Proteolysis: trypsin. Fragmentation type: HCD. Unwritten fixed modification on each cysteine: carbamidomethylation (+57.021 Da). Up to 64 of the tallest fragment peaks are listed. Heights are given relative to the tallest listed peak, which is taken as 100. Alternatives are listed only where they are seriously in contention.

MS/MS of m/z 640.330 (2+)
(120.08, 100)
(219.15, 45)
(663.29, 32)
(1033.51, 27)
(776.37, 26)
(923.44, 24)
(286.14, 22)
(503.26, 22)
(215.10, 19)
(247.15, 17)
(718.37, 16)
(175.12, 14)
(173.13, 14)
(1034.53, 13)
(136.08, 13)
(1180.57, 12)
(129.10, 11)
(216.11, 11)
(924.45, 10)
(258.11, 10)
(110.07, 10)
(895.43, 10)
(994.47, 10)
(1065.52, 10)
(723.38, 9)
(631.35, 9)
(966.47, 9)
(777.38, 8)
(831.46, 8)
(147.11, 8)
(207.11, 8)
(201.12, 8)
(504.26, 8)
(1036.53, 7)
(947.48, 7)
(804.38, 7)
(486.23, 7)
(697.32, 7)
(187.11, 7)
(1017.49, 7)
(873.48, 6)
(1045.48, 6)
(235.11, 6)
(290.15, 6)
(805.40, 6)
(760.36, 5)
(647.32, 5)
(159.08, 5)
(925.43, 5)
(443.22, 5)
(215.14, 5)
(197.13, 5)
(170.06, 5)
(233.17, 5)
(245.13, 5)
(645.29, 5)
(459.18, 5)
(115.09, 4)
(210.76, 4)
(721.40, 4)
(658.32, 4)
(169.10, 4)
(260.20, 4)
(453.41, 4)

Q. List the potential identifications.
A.
1) VFSDLSNQELK: 0.99

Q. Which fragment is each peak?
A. 120.08 (imm F), 129.10 (y1-18), 147.11 (y1), 219.15 (a2), 247.15 (b2), 260.20 (y2), 443.22 (int(LSNQ)), 631.35 (y5), 718.37 (y6), 831.46 (y7), 1033.51 (y9), 1180.57 (y10)

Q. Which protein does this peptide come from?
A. Diamine oxidase [copper-containing] (AOC1, P19801), residues 32 to 42.